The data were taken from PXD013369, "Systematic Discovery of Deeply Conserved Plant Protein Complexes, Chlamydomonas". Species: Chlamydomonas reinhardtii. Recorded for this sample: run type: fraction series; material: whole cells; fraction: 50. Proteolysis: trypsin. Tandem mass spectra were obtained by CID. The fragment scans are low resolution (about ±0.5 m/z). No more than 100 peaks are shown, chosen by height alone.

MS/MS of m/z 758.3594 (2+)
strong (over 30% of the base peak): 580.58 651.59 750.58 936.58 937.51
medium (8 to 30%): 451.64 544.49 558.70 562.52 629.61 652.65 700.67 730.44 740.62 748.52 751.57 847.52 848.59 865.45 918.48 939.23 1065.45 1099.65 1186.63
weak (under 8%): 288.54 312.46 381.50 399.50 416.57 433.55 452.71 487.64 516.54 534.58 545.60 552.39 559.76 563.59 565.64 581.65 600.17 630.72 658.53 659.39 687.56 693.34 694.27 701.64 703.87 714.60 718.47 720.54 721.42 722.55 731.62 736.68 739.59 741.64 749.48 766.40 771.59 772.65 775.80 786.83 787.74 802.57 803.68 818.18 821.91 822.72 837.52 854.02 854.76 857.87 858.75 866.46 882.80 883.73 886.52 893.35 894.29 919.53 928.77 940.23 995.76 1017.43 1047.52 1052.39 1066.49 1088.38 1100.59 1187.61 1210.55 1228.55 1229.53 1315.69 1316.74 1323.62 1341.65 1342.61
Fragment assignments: 288.54 -> y2 +LR | 451.64 -> y3 +Y | 580.58 -> y4 +E | 651.59 -> y5 +A | 750.58 -> y6 +V | 1099.65 -> y8 +YW | 1186.63 -> y9 +S | 1315.69 -> y10 +E | 766.40 -> b6 | 865.45 -> b7 +V | 1065.45 -> b9 +AE | 1228.55 -> b10 +Y | 1341.65 -> b11 +L | 748.52 -> b6-H2O | 847.52 -> b7-H2O | 918.48 -> b8-H2O | 1047.52 -> b9-H2O | 552.39 -> a5 | 562.52 -> y4-H2O or b5-H2O | 936.58 -> y7 or b8 | 452.71 -> y3+i | 581.65 -> y4+i | 652.65 -> y5+i | 749.48 -> b6-H2O+i | 751.57 -> y6+i | 848.59 -> b7-H2O+i | 866.46 -> b7+i | 1066.49 -> b9+i | 1100.59 -> y8+i | 1187.61 -> y9+i | 1229.53 -> b10+i | 1316.74 -> y10+i | 1342.61 -> b11+i
Rank 1: EAESYWVAEYLR
How sure: 0.99
Other contenders: n/a
Formula: C70H98N16O22; Precursor error: +0.1 ppm; Matched intensity: 59%; Backbone bonds with an ion: 9 of 11; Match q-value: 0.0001; Neutral mass: 1514.704 Da; Stretches of unproven order: E1-A2, Y5-W6